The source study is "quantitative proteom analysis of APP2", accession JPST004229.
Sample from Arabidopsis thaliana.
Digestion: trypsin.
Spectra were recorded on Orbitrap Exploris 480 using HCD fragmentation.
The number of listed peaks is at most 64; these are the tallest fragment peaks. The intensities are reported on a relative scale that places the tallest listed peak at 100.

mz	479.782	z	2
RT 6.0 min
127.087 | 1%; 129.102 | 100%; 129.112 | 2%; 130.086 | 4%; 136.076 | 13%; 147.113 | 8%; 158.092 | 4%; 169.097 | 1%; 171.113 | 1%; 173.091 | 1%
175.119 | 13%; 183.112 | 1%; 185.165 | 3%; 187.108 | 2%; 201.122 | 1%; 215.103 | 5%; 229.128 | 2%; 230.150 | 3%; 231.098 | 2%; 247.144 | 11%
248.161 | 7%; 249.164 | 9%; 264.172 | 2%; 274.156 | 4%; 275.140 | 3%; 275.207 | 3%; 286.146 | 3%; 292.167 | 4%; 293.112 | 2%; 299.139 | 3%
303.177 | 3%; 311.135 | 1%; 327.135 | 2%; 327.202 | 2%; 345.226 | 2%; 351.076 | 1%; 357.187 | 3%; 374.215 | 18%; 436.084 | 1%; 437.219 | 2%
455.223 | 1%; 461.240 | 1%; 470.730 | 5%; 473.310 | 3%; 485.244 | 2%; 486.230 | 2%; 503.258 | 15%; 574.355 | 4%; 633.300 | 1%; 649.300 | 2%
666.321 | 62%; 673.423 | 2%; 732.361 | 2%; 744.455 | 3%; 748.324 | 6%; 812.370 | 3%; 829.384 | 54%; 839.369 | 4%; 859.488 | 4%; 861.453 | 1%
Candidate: VDAVTPTKK - probable
Formula: C42H75N11O14
Monoisotopic mass: 957.5495 Da
Matched intensity: 32%
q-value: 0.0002
Precursor neutral mass: 957.549 Da
Residues whose order the peaks leave open: P6-T7
Peak assignments: 147.113 (y(1)); 275.207 (y(2)); 473.310 (y(4)); 574.355 (y(5)); 673.423 (y(6)); 744.455 (y(7)); 859.488 (y(8)); 215.103 (b(2)); 129.102 (y(1)-H2O); 130.086 (y(1)-NH3); 187.108 (a(2))